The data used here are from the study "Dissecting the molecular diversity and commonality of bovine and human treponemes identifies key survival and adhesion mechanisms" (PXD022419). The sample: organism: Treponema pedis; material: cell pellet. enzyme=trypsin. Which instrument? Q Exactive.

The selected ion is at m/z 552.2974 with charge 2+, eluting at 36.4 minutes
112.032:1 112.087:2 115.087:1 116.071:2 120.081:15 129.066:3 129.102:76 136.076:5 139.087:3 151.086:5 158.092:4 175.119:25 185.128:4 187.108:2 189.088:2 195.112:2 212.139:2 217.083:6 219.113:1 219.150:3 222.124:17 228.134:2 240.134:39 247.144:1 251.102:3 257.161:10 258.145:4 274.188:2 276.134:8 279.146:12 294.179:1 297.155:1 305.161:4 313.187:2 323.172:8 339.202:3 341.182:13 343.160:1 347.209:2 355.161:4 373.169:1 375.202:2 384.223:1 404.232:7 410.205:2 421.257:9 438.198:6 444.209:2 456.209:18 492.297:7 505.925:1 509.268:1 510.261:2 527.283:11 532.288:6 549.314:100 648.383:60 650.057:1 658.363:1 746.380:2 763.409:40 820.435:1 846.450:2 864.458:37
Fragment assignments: {"175.119": "y1 +R", "274.188": "y2 +V", "421.257": "y3 +F", "492.297": "y4 +A", "549.314": "y5 +G", "648.383": "y6 +V", "763.409": "y7 +D", "864.458": "y8 +T", "240.134": "b2 +[Gln->pyro-Glu]-QK", "341.182": "b3 +T", "456.209": "b4 +D", "158.092": "y1-NH3", "257.161": "y2-NH3", "404.232": "y3-NH3", "532.288": "y5-NH3", "746.380": "y7-NH3", "846.450": "y8-H2O", "222.124": "b2-H2O", "323.172": "b3-H2O", "438.198": "b4-H2O", "212.139": "a2", "313.187": "a3", "129.066": "int GA", "189.088": "int TD-CO", "217.083": "int TD", "219.113": "int AF", "219.150": "int FV-CO", "228.134": "int VGA", "247.144": "int FV", "276.134": "int GAF", "343.160": "int DVGA", "373.169": "int TDVG", "375.202": "int VGAF", "112.087": "Imm-R-NH3", "120.081": "Imm-F"}
Match: [Gln->pyro-Glu]-QKTDVGAFVR (99%)
Chemical formula: C49H78N14O15; Theoretical neutral mass: 1102.5771 Da; Observed mass: 1102.580 Da; Order not shown by the fragments: Q1-K2